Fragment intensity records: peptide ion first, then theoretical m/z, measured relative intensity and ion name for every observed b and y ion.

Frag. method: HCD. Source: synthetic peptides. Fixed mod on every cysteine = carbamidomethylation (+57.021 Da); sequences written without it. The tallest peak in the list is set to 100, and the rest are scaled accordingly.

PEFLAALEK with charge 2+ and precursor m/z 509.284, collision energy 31
147.113 15 y(1)
227.103 76 b(2)
276.155 12 y(2)
374.171 26 b(3)
389.239 14 y(3)
460.277 16 y(4)
487.255 8 b(4)
531.314 31 y(5)
558.292 6 b(5)
629.329 15 b(6)
644.398 28 y(6)
742.413 2 b(7)
791.466 100 y(7)
871.456 1 b(8)
920.509 52 y(8)

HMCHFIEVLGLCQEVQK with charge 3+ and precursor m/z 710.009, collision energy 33
147.113 5 y(1)
269.107 3 b(2)
275.171 5 y(2)
283.602 9 b(4)++
357.136 34 b(5)++
374.240 7 y(3)
396.189 2 y(6)++
413.678 21 b(6)++
429.137 3 b(3)
452.731 1 y(7)++
478.199 100 b(7)++
503.282 6 y(4)
527.734 26 b(8)++
537.784 1 y(9)++
566.196 22 b(4)
584.276 3 b(9)++
612.786 9 b(10)++
631.341 6 y(5)
669.328 2 b(11)++
713.265 17 b(5)
791.372 18 y(6)
826.349 8 b(6)
877.894 1 b(14)++
904.456 6 y(7)
955.391 17 b(7)
961.477 38 y(8)
1054.460 9 b(8)
1074.561 13 y(9)
1167.544 2 b(9)
1173.630 4 y(10)
1224.565 2 b(10)
1302.672 3 y(11)

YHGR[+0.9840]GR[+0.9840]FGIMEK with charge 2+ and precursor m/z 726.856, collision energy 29
147.113 14 y(1)
276.155 11 y(2)
301.130 100 b(2)
358.151 10 b(3)
407.196 21 y(3)
577.301 9 y(5)
645.325 22 y(11)++
724.370 22 y(6)
938.476 23 y(8)
1046.517 4 b(9)
1152.583 32 y(10)

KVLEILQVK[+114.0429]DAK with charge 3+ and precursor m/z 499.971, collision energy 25
147.113 5 y(1)
218.150 30 y(2)
228.171 3 b(2)
288.161 2 y(4)++
292.194 1 b(5)++
333.177 13 y(3)
337.695 10 y(5)++
341.255 4 b(3)
348.736 12 b(6)++
401.725 10 y(6)++
412.766 10 b(7)++
458.267 10 y(7)++
462.300 10 b(8)++
470.297 18 b(4)
514.809 3 y(8)++
575.315 57 y(4)
579.330 3 y(9)++
583.381 100 b(5)
635.872 6 y(10)++
640.882 15 b(10)++
674.383 68 y(5)
676.401 3 b(11)++
685.406 5 y(11)++
696.465 41 b(6)
802.442 43 y(6)
824.524 25 b(7)
915.526 6 y(7)
923.592 7 b(8)
1028.610 1 y(8)

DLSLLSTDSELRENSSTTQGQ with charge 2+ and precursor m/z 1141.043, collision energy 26
147.076 29 y(1)
204.098 25 y(2)
229.118 23 b(2)
316.150 68 b(3)
332.156 69 y(3)
429.234 100 b(4)
433.204 71 y(4)
534.252 35 y(5)
542.318 83 b(5)
621.284 20 y(6)
629.350 28 b(6)
708.316 22 y(7)
822.359 15 y(8)
830.905 8 b(15)++
845.425 9 b(8)
874.421 5 b(16)++
926.930 9 y(17)++
932.457 6 b(9)
951.401 14 y(9)
975.469 6 b(18)++
983.472 8 y(18)++
1026.988 5 y(19)++
1039.498 8 b(19)++
1061.500 6 b(10)
1068.009 26 b(20)++
1107.503 45 y(10)
1174.584 8 b(11)
1220.587 23 y(11)
1330.685 26 b(12)
1349.629 6 y(12)
1436.661 14 y(13)
1459.728 11 b(13)
1551.688 6 y(14)
1573.770 5 b(14)

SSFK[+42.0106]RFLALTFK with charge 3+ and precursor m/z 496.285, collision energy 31
147.113 40 y(1)
175.071 21 b(2)
294.181 37 y(2)
395.229 30 y(3)
398.211 2 b(6)++
490.272 9 b(8)++
498.305 18 y(8)++
508.313 16 y(4)
579.350 48 y(5)
583.358 69 y(9)++
656.892 100 y(10)++
692.434 15 y(6)
700.408 50 y(11)++
795.415 6 b(6)
839.503 4 y(7)
979.536 4 b(8)

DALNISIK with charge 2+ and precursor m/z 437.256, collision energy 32
147.113 36 y(1)
187.071 72 b(2)
260.197 28 y(2)
300.155 9 b(3)
344.224 3 y(6)++
347.229 78 y(3)
414.198 5 b(4)
460.313 40 y(4)
574.356 100 y(5)
687.440 83 y(6)
758.477 3 y(7)

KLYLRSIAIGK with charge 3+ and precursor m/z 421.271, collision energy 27
147.113 9 y(1)
204.134 18 y(2)
317.218 5 y(3)
388.255 2 y(4)
429.282 7 y(8)++
437.779 1 b(7)++
473.298 9 b(8)++
510.814 62 y(9)++
529.840 6 b(9)++
558.350 5 b(10)++
567.356 100 y(10)++
588.372 2 y(6)
744.473 1 y(7)
857.557 2 y(8)
945.588 5 b(8)

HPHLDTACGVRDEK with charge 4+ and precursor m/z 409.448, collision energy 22
147.113 22 y(1)
186.593 4 b(3)++
216.122 9 y(5)+++
235.119 20 b(2)
243.135 7 b(4)++
276.155 43 y(2)
300.648 38 b(5)++
323.680 63 y(5)++
345.834 8 y(9)+++
351.172 16 b(6)++
372.178 24 b(3)
386.690 15 b(7)++
421.871 43 y(11)+++
432.206 17 y(7)++
453.879 100 b(12)+++
466.706 8 b(8)++
467.558 94 y(12)+++
467.724 14 y(8)++
496.893 11 b(13)+++
499.909 50 y(13)+++
518.248 33 y(9)++
547.283 5 y(4)
575.761 42 y(10)++
632.304 60 y(11)++
701.337 5 b(6)
703.373 5 y(6)
772.374 5 b(7)

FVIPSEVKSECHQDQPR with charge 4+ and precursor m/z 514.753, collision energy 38
175.119 20 y(1)
247.144 68 b(2)
272.172 45 y(2)
314.140 44 y(7)+++
390.691 14 y(6)++
400.230 92 y(3)
461.886 3 y(11)+++
470.706 16 y(7)++
515.257 41 y(4)
533.911 15 y(13)+++
535.228 7 y(8)++
566.262 44 y(14)+++
578.744 42 y(9)++
642.791 70 y(10)++
643.316 100 y(5)
692.325 39 y(11)++
756.847 17 y(12)++
780.375 39 y(6)
800.363 76 y(13)++
848.889 25 y(14)++
940.405 37 y(7)
1069.448 23 y(8)
1156.480 67 y(9)
1284.575 22 y(10)
1383.643 3 y(11)

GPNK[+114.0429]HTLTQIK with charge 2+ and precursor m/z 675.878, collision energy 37
147.113 100 y(1)
155.081 24 b(2)
260.197 54 y(2)
269.124 15 b(3)
489.303 50 y(4)
511.262 27 b(4)
648.321 22 b(5)
703.435 31 y(6)
749.369 22 b(6)
840.494 51 y(7)
862.453 28 b(7)
963.501 24 b(8)
1091.559 26 b(9)

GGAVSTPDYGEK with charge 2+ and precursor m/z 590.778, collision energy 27
147.113 1 y(1)
186.087 31 b(3)
285.156 16 b(4)
333.177 3 y(3)
354.664 1 y(6)++
372.188 4 b(5)
405.187 2 y(7)++
473.235 2 b(6)
496.240 8 y(4)
498.238 2 y(9)++
611.267 1 y(5)
708.320 42 y(6)
809.368 24 y(7)
896.400 100 y(8)
995.468 9 y(9)

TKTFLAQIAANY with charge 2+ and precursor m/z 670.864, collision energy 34
182.081 78 y(1)
230.150 43 b(2)
296.124 85 y(2)
331.198 19 b(3)
331.697 7 b(6)++
367.161 7 y(3)
395.727 27 b(7)++
438.198 7 y(4)
452.269 9 b(8)++
478.266 19 b(4)
591.350 34 b(5)
662.387 50 b(6)
790.446 100 b(7)
903.530 49 b(8)
974.567 28 b(9)
1045.604 21 b(10)

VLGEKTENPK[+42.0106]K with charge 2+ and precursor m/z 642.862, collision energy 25
147.113 22 y(1)
213.160 22 b(2)
270.181 6 b(3)
317.218 5 y(2)
399.224 18 b(4)
414.271 38 y(3)
443.753 3 y(7)++
508.275 6 y(8)++
527.319 13 b(5)
528.314 25 y(4)
536.785 100 y(9)++
569.809 9 b(10)++
593.327 61 y(10)++
628.366 3 b(6)
657.357 11 y(5)
757.409 16 b(7)
758.404 38 y(6)
871.452 29 b(8)
886.499 26 y(7)
1015.542 3 y(8)
1072.563 45 y(9)
1138.610 22 b(10)